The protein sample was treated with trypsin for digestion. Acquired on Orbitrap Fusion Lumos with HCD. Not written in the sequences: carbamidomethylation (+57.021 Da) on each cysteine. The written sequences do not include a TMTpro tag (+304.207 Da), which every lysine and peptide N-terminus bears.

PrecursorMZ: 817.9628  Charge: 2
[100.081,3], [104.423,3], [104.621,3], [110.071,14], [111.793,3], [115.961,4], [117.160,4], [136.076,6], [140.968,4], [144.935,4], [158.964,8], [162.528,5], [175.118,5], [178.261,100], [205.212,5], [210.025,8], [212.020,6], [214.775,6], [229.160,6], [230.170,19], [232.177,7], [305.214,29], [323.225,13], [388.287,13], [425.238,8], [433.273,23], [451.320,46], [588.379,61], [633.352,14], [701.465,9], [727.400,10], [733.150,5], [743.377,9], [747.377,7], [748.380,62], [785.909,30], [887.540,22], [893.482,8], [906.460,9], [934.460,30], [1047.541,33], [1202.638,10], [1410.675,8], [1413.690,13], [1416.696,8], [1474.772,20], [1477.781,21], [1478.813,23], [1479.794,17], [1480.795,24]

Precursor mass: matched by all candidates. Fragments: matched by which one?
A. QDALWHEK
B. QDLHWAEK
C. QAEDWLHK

Option C. Matched b and y ion counts: 3 for A, 3 for B and 10 for C.

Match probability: 0.99
Peak labels: [(748.380, "b4"), (588.379, "y2"), (451.320, "y1"), (1047.541, "b6"), (934.460, "b5"), (305.214, "whole tag"), (433.273, "b1"), (887.540, "y4"), (110.071, "immonium H"), (633.352, "b3"), (1202.638, "y7"), (701.465, "y3"), (906.460, "a5")]